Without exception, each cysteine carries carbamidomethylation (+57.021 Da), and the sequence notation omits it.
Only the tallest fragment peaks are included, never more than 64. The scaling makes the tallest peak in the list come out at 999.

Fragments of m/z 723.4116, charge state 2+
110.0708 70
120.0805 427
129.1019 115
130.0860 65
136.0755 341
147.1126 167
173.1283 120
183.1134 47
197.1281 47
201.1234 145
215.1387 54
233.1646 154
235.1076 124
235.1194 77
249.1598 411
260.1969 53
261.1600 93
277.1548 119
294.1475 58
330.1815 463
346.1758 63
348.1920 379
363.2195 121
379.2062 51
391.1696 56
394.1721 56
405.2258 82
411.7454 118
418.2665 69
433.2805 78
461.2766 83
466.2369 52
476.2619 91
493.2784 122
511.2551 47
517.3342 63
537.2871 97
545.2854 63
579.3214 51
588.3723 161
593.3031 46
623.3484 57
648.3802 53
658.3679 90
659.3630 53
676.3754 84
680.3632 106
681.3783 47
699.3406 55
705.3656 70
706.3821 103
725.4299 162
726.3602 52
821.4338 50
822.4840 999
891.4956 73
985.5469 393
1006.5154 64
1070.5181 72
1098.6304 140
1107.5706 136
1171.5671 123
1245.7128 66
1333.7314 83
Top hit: ISFIYPHAVASLK
Certainty: almost certain, 99%
Theoretical neutral mass: 1444.8078 Da
Mass error: +0.6 ppm
Backbone bonds with an ion: 10 of 12
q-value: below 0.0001
Neutral mass: 1444.809 Da
Peak identities: 110.07 (imm(H)) | 120.08 (imm(F)) | 129.10 (y1-H2O) | 130.09 (y1-NH3) | 136.08 (imm(Y)) | 147.11 (y1) | 173.13 (a2) | 183.11 (b2-H2O) | 201.12 (b2) | 233.16 (internal FI-CO) | 235.11 (internal SF) | 235.12 (internal PH) | 249.16 (internal IY-CO) | 260.20 (y2) | 261.16 (internal FI) | 277.15 (internal IY) | 330.18 (b3-H2O) | 348.19 (b3) | 363.22 (y7²⁺) | 379.21 (internal HAVA) | 405.23 (internal PHAV) | 411.75 (y8²⁺) | 418.27 (y4) | 433.28 (a4) | 461.28 (b4) | 476.26 (internal PHAVA) | 493.28 (y9²⁺) | 511.26 (internal SFIY) | 517.33 (y5) | 588.37 (y6) | 623.35 (y11²⁺) | 725.43 (y7) | 822.48 (y8) | 985.55 (y9) | 1098.63 (y10)

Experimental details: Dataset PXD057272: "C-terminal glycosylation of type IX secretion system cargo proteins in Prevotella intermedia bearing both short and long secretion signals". The sample comes from Prevotella intermedia ATCC 25611 = DSM 20706. Conditions of this sample: strain: ATCC 25611; medium: brain-heart infusion and tryptic soy broth with hemin, vitamin K and cysteine; time: 24 h growth. The protease here was trypsin. The data come from Orbitrap Fusion Lumos.